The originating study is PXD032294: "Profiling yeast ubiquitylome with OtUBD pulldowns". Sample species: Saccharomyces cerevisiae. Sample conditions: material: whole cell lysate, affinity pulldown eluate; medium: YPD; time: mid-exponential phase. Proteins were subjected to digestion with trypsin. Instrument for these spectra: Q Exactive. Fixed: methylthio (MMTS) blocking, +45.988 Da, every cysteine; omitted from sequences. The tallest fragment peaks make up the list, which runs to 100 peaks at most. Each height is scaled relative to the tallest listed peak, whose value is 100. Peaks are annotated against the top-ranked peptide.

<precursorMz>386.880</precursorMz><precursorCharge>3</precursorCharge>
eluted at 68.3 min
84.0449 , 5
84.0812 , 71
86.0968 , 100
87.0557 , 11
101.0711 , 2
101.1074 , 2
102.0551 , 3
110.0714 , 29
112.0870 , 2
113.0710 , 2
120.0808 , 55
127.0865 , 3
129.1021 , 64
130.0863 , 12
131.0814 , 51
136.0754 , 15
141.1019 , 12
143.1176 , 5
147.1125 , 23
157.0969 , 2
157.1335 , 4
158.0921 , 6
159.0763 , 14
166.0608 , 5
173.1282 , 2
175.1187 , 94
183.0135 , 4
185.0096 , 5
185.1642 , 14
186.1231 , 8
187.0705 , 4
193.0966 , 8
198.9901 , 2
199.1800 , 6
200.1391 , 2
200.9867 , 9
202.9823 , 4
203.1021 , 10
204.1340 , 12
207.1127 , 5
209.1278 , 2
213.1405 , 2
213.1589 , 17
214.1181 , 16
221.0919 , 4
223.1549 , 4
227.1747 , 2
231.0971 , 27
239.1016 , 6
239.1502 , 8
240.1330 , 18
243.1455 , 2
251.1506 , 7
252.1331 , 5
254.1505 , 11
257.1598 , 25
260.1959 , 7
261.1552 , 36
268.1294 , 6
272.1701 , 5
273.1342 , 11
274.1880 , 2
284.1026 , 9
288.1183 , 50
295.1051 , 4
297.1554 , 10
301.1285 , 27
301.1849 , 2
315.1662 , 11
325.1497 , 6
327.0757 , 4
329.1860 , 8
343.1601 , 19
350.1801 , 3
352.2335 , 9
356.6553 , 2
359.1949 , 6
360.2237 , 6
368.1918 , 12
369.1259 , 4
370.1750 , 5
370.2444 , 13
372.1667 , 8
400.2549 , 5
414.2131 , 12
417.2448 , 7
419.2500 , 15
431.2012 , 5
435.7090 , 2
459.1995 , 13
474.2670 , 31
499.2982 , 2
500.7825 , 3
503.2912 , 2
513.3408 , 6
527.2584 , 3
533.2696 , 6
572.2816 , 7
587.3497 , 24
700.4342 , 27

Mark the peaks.
147.1125 (y1 +K), 204.1340 (y2 +G), 261.1552 (y3 +G), 131.0814 (y3^2), 360.2237 (y4 +V), 417.2448 (y5 +G), 209.1278 (y5^2), 474.2670 (y6 +G), 587.3497 (y7 +I), 700.4342 (y8 +L), 419.2500 (y9^2 +H), 500.7825 (y10^2 +Y), 159.0763 (b2 +SA), 459.1995 (b4 +YH), 572.2816 (b5 +L), 129.1021 (y1-18), 130.0863 (y1-17), 186.1231 (y2-18), 243.1455 (y3-18), 431.2012 (a4), 214.1181 (internal-GGV), 372.1667 (internal-AYH), 414.2131 (internal-YHL), 84.0812 (imm K-17), 86.0968 (imm L/I), 101.1074 (imm K), 110.0714 (imm H), 136.0754 (imm Y)

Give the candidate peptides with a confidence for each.
SAYHLIGGVGGK
Confidence: very strong